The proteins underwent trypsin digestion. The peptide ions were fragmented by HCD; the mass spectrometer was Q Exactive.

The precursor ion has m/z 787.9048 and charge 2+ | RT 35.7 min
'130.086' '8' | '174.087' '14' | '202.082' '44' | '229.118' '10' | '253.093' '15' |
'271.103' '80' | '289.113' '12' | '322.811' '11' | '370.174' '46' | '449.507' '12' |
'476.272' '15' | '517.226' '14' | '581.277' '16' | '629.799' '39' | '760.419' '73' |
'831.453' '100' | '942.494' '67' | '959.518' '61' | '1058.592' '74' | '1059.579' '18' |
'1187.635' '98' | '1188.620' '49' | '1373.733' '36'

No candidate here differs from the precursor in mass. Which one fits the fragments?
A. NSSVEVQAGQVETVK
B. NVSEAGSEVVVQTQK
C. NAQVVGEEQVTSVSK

Answer: A
In terms of matched b and y ions, the counts are 10 for A, 0 for B and 0 for C.

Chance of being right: 99%
Annotated peaks: 831.453 -> y8, 1187.635 -> y11, 271.103 -> b3-18, 1058.592 -> y10, 760.419 -> y7, 942.494 -> y9-17, 959.518 -> y9, 370.174 -> b4-18, 202.082 -> b2, 1373.733 -> y13, 476.272 -> y4, 517.226 -> b5, 174.087 -> a2, 289.113 -> b3, 229.118 -> internal VE, 130.086 -> y1-17